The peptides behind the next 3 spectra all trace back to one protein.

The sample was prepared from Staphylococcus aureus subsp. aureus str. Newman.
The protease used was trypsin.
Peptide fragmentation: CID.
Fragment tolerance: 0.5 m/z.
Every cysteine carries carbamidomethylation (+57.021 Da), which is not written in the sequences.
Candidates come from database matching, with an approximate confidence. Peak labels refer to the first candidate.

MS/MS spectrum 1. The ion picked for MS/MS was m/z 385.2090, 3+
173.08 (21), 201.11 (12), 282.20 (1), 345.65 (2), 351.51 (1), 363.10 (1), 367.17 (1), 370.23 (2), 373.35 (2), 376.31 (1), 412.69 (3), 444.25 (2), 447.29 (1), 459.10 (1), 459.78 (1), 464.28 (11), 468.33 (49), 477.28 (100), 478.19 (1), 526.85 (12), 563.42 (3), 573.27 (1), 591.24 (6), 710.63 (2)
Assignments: {"a2": 173.08, "b2": 201.11, "y7(2+)": 412.69, "y4": 464.28, "y8-18(2+)": 468.33, "y8(2+)": 477.28, "y9(2+)": 526.85, "y5": 563.42, "b5": 591.24}
Top candidate: TVENFVTHAK(+8), 0.99

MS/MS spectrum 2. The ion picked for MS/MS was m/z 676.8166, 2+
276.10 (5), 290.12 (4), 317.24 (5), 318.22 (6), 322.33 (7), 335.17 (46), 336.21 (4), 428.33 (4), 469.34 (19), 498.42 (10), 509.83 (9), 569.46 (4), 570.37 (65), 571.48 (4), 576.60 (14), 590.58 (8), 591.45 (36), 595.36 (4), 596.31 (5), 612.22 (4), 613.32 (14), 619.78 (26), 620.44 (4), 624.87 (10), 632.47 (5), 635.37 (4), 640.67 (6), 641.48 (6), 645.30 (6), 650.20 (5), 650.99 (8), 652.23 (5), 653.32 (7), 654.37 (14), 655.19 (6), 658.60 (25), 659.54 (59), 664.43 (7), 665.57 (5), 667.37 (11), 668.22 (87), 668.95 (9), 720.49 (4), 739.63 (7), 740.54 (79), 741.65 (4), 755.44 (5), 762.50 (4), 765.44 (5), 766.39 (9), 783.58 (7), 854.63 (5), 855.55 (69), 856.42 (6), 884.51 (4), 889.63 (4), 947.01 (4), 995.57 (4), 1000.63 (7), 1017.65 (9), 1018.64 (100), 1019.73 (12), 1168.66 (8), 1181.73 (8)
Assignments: {"b3-18": 317.24, "b3-17": 318.22, "y2": 322.33, "b3": 335.17, "y7(2+)": 428.33, "y3": 469.34, "b4": 498.42, "y8(2+)": 509.83, "y4": 570.37, "y4 M+1": 571.48, "y9(2+)": 591.45, "b5-18": 595.36, "b5-17": 596.31, "b5": 613.32, "y10(2+)": 619.78, "b6-17": 653.32, "p-18(2+)": 668.22, "y6": 740.54, "y6 M+1": 741.65, "a7": 755.44, "b7-18": 765.44, "b7-17": 766.39, "b7": 783.58, "y7": 855.55, "y7 M+1": 856.42, "b8": 884.51, "y8-18": 1000.63, "y8": 1018.64, "y8 M+1": 1019.73, "b10": 1168.66, "y9": 1181.73}
Top candidate: NGYYDGITFHR(+10), 0.99

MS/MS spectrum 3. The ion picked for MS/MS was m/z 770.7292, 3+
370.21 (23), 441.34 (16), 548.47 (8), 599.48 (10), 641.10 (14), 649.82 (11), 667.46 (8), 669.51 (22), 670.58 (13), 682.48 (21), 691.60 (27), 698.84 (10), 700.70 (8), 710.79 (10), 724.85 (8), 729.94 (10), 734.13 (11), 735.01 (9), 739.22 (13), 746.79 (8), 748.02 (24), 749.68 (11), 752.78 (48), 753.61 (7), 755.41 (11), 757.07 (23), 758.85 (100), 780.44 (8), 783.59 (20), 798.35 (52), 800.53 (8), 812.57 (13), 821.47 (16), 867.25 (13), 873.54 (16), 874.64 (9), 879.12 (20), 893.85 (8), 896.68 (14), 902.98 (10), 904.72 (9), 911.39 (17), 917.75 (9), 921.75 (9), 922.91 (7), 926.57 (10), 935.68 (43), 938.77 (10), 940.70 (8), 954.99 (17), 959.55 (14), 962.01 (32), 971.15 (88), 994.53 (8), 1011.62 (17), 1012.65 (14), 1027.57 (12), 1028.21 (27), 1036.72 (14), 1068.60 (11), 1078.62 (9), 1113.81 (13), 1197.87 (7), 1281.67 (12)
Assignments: {"y3": 370.21, "y4": 441.34, "y10-18(2+)": 548.47, "b11(2+)": 599.48, "b12(2+)": 649.82, "y6": 669.51, "b13-18(2+)": 691.60, "b13(2+)": 700.70, "b14-18(2+)": 748.02, "b14(2+)": 757.07, "y7-18": 780.44, "b7": 783.59, "y7": 798.35, "b16(2+)": 879.12, "b8": 896.68, "y8": 911.39, "b17-18(2+)": 926.57, "b17(2+)": 935.68, "b18-18(2+)": 962.01, "b18(2+)": 971.15, "b9": 1011.62, "y19(2+)": 1036.72, "b10": 1068.60, "y10": 1113.81, "b11": 1197.87}
Top candidate: HTVFGQIIDGETTLEDIANTK(+8), 0.99

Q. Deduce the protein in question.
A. Putative peptidyl-prolyl cis-trans isomerase (SAV0954, Q99VD4).

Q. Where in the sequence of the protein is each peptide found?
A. TVENFVTHAK (39-48), NGYYDGITFHR (49-59), HTVFGQIIDGETTLEDIANTK (157-177).

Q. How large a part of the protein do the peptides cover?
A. covered=42; length=197 residues; coverage=21%